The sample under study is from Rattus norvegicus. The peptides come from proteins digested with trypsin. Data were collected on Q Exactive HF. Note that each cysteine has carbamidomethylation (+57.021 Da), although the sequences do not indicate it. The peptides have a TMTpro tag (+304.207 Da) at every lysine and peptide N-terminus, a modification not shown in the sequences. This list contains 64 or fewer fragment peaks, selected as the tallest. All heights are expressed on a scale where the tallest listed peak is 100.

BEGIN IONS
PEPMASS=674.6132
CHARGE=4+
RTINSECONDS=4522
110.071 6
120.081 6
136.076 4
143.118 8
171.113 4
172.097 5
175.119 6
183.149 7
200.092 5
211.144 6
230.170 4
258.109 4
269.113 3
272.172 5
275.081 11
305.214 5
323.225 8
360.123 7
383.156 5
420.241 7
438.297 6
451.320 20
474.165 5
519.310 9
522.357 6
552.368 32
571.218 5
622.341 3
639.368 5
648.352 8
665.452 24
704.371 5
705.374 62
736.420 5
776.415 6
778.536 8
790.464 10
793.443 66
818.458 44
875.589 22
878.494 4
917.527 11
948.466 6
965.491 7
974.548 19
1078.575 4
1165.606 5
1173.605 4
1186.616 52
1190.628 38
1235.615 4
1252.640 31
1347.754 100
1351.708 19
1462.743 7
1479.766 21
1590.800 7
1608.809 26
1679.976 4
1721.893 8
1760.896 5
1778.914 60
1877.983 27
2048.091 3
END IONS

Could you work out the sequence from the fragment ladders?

Precursor m/z = 674.6132, charge = 4+, neutral mass = 2694.424 Da.

y series, reading in from the C-terminus, initial value water plus a proton (19.018):
y1 175.119: +156.101 = R
y2 272.172: +97.053 = P
y? 639.368: +367.196 = residues not identified by this step
y? 736.420: +97.052 = P
y? 793.443: +57.023 = G
y? 965.491: +172.048 = a gap consistent with D + G
y? 1078.575: +113.084 = L/I
y? 1165.606: +87.031 = S
y? 1252.640: +87.034 = S
y? 1351.708: +99.068 = V
y? 1479.766: +128.058 = Q
y? 1608.809: +129.043 = E
y? 1721.893: +113.084 = L/I
y? 1778.914: +57.021 = G
y? 1877.983: +99.069 = V
y? 2048.091: +170.108 = a gap consistent with A + V, or G + L/I
Intact peptide (MH+) less the final y ion: 647.34 = residues not identified by this step

b series | from N-terminus | start H+ (1.007):
b1 420.241: +419.234 = D with the terminal +304.21
b2 519.310: +99.069 = V
b3 648.352: +129.042 = E
b4 705.374: +57.022 = G
b5 818.458: +113.084 = L/I
b6 917.527: +99.069 = V
b7 974.548: +57.021 = G

The steps fix DVEGLVGLEQVSSL<gap 172.048>GP<gap 367.196>PR, where a mass stands for residues that they leave open. Each L may be isoleucine.

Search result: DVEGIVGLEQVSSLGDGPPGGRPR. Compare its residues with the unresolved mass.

172.048 Da is GD, whose residues add up to 172.048.
367.196 Da is PGGR, whose residues add up to 367.197.
Whole peptide: calculated 2694.426 Da, measured 2694.424.

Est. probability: 99%
Interpreted peaks:
| m/z | ion |
|---|---|
| 143.118 | int. GI-CO |
| 171.113 | int. GI |
| 175.119 | y1 |
| 258.109 | int. EQ |
| 272.172 | y2 |
| 305.214 | intact tag |
| 420.241 | b1 |
| 519.310 | b2 |
| 622.341 | y6-NH3 |
| 639.368 | y6 |
| 648.352 | b3 |
| 705.374 | b4 |
| 736.420 | y7 |
| 776.415 | y8-NH3 |
| 790.464 | a5 |
| 793.443 | y8 |
| 818.458 | b5 |
| 917.527 | b6 |
| 948.466 | y10-NH3 |
| 965.491 | y10 |
| 974.548 | b7 |
| 1078.575 | y11 |
| 1165.606 | y12 |
| 1235.615 | y13-NH3 |
| 1252.640 | y13 |
| 1351.708 | y14 |
| 1462.743 | y15-NH3 |
| 1479.766 | y15 |
| 1590.800 | y16-H2O |
| 1608.809 | y16 |
| 1721.893 | y17 |
| 1760.896 | y18-H2O |
| 1778.914 | y18 |
| 1877.983 | y19 |
| 2048.091 | y21 |